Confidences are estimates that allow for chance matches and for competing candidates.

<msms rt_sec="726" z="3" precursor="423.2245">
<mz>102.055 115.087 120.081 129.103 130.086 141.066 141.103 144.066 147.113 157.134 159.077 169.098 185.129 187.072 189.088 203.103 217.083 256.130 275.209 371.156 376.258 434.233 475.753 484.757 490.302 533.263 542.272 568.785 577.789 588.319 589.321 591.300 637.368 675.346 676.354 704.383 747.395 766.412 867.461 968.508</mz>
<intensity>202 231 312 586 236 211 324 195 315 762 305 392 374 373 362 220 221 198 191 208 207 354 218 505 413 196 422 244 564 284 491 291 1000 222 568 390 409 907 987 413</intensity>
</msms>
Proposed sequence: IAN[Deamidated]TTEFNTKK
Reliability: secure, 99%
Modified residues: deamidation on N3
Chemical formula: C55H90N14O20
Cleavages seen: 10 of 10
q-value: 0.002
Source protein: Flagellin (SAMN02745219_02768, A0A1M6K292)
Observed mass: 1266.652 Da
Fragment annotation: 102.055: imm. E; 120.081: imm. F; 129.103: y(1)-18; 130.086: y(1)-17; 147.113: y(1); 157.134: a(2); 159.077: internal-AN[Deamidated]-28; 185.129: b(2); 187.072: internal-AN[Deamidated]; 189.088: internal-N[Deamidated]T-28; 203.103: internal-TT; 217.083: internal-N[Deamidated]T; 275.209: y(2); 376.258: y(3); 434.233: y(7)^2+; 475.753: y(8)-18^2+; 484.757: y(8)^2+; 490.302: y(4); 533.263: y(9)-18^2+; 542.272: y(9)^2+; 568.785: y(10)-18^2+; 577.789: y(10)^2+; 637.368: y(5); 766.412: y(6); 867.461: y(7); 968.508: y(8)

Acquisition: Biological source: Desulfofundulus sp. TPOSR. The study asks which enzymes a newly isolated thermophilic sulfate reducer uses to oxidise methanol, since its methyl transferase operon is incomplete. Cells were grown with sulfate and methanol, ethanol or lactate as electron donor, in medium with or without cobalt and vitamin B12, and whole-cell proteomes were compared by label-free quantification. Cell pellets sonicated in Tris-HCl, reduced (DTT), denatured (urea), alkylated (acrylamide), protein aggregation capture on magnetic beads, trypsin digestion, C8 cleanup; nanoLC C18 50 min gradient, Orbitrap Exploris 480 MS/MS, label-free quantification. Sample conditions: strain: TPOSR (DSM 110707); genome: GCF_011393055.1; material: cells; treatment: lactate (20 mM) as electron donor; time: mid-exponential phase. Proteolysis: trypsin. Instrument: Orbitrap Exploris 480 (fragmentation by HCD).